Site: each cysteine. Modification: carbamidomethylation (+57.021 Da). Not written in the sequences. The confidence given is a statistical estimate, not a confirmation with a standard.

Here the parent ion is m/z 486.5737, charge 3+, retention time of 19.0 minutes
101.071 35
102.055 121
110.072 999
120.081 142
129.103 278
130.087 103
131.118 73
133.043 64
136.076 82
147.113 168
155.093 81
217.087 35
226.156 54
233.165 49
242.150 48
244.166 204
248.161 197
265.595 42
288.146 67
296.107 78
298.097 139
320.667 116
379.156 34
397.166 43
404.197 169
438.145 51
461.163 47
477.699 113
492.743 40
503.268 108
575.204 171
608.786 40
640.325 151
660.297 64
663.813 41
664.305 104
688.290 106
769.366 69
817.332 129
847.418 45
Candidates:
- IQMTHDQIQDTK | 0.90
Formula: C60H100N18O22S; Cleavages seen: 5 of 11; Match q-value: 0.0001; Protein match: Type III effector HopAH2-1 (hopAH2-1, Q87ZY0); Measured neutral mass: 1456.699 Da; Residues the ladder does not order: I1-Q2, M3-T4, D6-D10
Fragment assignments: 110.072 immonium H, 129.103 y(1)-H2O, 248.161 y(2), 147.113 y(1), 664.305 y(11)-NH3^2, 130.087 y(1)-NH3, 242.150 b(2), 847.418 y(7), 663.813 y(11)-H2O^2, 492.743 y(8)^2, 608.786 y(10)^2, 101.071 immonium Q
Likely interfering peptide: HCYNLEHVCPK (3+, m/z 486.22): 244.166 y(2), 298.097 b(2), 404.197 y(3), 461.163 b(3), 503.268 y(4), 575.204 b(4), 640.325 y(5), 688.290 b(5), 769.366 y(6), 817.332 b(6)

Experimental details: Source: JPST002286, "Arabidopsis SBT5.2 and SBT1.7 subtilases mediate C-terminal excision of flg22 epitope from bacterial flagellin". Recorded for this sample: organism: Arabidopsis thaliana; strain: Columbia; material: submerged culture medium; genotype: wild type; medium: B5 liquid medium with 1% sucrose; extract: Lys-C/trypsin digest. Peptides were generated by digestion with trypsin. Recorded with HCD fragmentation (instrument: Q Exactive).